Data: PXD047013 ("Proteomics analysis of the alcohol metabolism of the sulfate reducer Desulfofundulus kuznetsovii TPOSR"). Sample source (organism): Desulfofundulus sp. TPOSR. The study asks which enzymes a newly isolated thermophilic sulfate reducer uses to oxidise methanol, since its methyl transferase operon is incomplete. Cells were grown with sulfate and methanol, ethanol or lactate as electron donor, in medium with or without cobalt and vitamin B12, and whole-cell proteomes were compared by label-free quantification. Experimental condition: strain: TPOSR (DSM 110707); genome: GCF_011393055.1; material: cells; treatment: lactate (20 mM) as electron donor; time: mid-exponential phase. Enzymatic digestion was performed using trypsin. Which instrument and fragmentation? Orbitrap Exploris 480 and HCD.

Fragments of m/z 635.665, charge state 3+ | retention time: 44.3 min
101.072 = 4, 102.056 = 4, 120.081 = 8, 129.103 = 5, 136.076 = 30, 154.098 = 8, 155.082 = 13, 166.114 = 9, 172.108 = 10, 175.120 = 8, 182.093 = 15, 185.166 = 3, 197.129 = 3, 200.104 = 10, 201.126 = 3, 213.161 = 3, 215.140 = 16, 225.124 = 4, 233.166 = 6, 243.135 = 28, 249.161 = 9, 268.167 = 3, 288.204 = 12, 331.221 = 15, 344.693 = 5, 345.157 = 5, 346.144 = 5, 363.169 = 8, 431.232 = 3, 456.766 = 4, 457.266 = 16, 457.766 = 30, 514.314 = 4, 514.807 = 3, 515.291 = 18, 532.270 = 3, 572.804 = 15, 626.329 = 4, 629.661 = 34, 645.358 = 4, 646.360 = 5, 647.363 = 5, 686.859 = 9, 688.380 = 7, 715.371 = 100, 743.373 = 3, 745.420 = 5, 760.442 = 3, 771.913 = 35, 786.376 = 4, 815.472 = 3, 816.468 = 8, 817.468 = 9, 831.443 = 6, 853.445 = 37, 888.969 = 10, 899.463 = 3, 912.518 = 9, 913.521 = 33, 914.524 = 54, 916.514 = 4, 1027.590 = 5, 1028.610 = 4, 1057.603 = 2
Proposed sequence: QAYIGLDDLLDEIDRR
Certainty: 99%
Also possible: none in contention
PTMs: none | Chemical formula: C82H133N23O29 | Matched intensity: 61% | Bonds covered: 11 of 15 | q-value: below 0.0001 | From protein: TIGR02677 family protein (SAMN02745219_02385, A0A1M6IP85) | Location: 273-288 | Measured neutral mass: 1903.973 Da | Residues whose order the peaks leave open: L9-D11, E12-D14
Fragment ions:
101.072 = 4 [a1], 102.056 = 4 [imm(E)], 120.081 = 8 [?], 129.103 = 5 [?], 136.076 = 30 [imm(Y)], 154.098 = 8 [?], 155.082 = 13 [?], 166.114 = 9 [y2^2], 172.108 = 10 [a2], 175.120 = 8 [y1], 182.093 = 15 [b2-18], 185.166 = 3 [?], 197.129 = 3 [?], 200.104 = 10 [b2], 201.126 = 3 [?], 213.161 = 3 [?], 215.140 = 16 [int(EI-28)], 225.124 = 4 [int(EI-18)], 233.166 = 6 [?], 243.135 = 28 [int(EI)], 249.161 = 9 [?], 268.167 = 3 [?], 288.204 = 12 [?], 331.221 = 15 [y2], 344.693 = 5 [y5^2], 345.157 = 5 [b3-18], 346.144 = 5 [b3-17], 363.169 = 8 [b3], 431.232 = 3 [?], 456.766 = 4 [?], 457.266 = 16 [?], 457.766 = 30 [?], 514.314 = 4 [?], 514.807 = 3 [?], 515.291 = 18 [y8^2], 532.270 = 3 [?], 572.804 = 15 [y9^2], 626.329 = 4 [?], 629.661 = 34 [parent-18^3], 645.358 = 4 [?], 646.360 = 5 [b6], 647.363 = 5 [?], 686.859 = 9 [y11^2], 688.380 = 7 [y5], 715.371 = 100 [y12^2], 743.373 = 3 [b7-18], 745.420 = 5 [?], 760.442 = 3 [?], 771.913 = 35 [y13^2], 786.376 = 4 [y6-17], 815.472 = 3 [?], 816.468 = 8 [?], 817.468 = 9 [?], 831.443 = 6 [?], 853.445 = 37 [y14^2], 888.969 = 10 [y15^2], 899.463 = 3 [y7-17], 912.518 = 9 [?], 913.521 = 33 [?], 914.524 = 54 [?], 916.514 = 4 [?], 1027.590 = 5 [?], 1028.610 = 4 [?], 1057.603 = 2 [?]